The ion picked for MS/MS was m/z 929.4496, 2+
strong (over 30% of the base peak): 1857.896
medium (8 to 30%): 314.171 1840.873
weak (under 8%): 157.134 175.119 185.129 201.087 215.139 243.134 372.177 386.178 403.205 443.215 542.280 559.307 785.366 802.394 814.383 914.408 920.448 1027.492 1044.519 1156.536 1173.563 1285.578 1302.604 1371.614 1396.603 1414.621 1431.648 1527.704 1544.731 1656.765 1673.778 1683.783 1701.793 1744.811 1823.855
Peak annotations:
| m/z | ion |
|---|---|
| 175.119 | y1+ |
| 403.205 | y3+ |
| 559.307 | y4+ |
| 802.394 | y6+ |
| 1044.519 | y8+ |
| 1173.563 | y9+ |
| 1302.604 | y10+ |
| 1431.648 | y11+ |
| 1544.731 | y12+ |
| 1673.778 | y13+ |
| 1744.811 | y14+ |
| 185.129 | b2+ |
| 314.171 | b3+ |
| 814.383 | b7+ |
| 1683.783 | b14+ |
| 386.178 | y3-NH3+ |
| 542.280 | y4-NH3+ |
| 914.408 | y7-NH3+ |
| 1027.492 | y8-NH3+ |
| 1156.536 | y9-NH3+ |
| 1285.578 | y10-NH3+ |
| 1414.621 | y11-NH3+ |
| 1527.704 | y12-NH3+ |
| 157.134 | a2+ |
| 920.448 | parent-H2O++ |
| 1857.896 | parent+ |
| 201.087 | internal-AE |
| 215.139 | internal-EL-CO |
| 243.134 | internal-EL |
| 372.177 | internal-ELE |
| 443.215 | internal-AELE |
Possible identities:
#1 IAELEEELENERNNR (confidence 99%)
Calculated monoisotopic mass: 1856.8864 Da
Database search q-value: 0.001
Observed mass: 1856.885 Da

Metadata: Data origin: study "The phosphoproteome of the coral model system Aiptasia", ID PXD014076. Origin (species): Exaiptasia diaphana. Recorded for this sample: material: whole anemones; extract: TiO2 phosphopeptide enrichment after high pH fractionation. Proteins were cut into peptides with trypsin. These are deconvoluted peaks, so an ion of higher charge, the precursor included, can appear at its 1+ m/z.